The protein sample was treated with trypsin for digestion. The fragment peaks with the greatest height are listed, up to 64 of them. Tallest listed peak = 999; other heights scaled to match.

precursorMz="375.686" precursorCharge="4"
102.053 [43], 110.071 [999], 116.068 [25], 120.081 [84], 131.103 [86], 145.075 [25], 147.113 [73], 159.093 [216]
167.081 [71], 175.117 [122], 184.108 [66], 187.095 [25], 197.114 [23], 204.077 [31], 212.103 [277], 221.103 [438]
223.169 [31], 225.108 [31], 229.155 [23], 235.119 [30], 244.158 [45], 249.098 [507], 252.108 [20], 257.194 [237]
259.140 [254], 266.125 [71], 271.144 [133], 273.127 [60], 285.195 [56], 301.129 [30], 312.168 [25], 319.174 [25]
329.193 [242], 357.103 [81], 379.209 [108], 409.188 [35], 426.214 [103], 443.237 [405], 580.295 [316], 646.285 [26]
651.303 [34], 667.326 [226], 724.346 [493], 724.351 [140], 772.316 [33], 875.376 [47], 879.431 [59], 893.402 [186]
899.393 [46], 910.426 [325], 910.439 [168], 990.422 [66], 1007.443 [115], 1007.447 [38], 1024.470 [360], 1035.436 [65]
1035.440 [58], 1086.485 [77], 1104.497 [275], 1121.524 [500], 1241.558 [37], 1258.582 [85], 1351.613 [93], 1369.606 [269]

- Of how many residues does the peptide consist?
  13 amino acid residues.

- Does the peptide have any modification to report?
  None to report.

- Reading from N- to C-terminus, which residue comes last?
  Arginine [R].

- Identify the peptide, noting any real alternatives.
  #1 LQHPNWGSHNGPR - 99%

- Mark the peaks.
  175.12  y1 +R
329.19  y3 +GP
443.24  y4 +N
580.30  y5 +H
667.33  y6 +S
724.35  y7 +G
910.43  y8 +W
1024.47  y9 +N
1121.52  y10 +P
1258.58  y11 +H
379.21  b3 +LQH
312.17  y3-NH3
426.21  y4-NH3
893.40  y8-NH3
1007.44  y9-NH3
1104.50  y10-NH3
1241.56  y11-NH3
1369.61  y12-NH3
184.11  internal PN-CO
212.10  internal PN
235.12  internal HP
252.11  internal HN
266.13  internal QH
301.13  internal NW
110.07  immonium H
159.09  immonium W

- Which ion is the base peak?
  The peak at m/z 110.071 is the ion immonium H, which here means the immonium ion of histidine.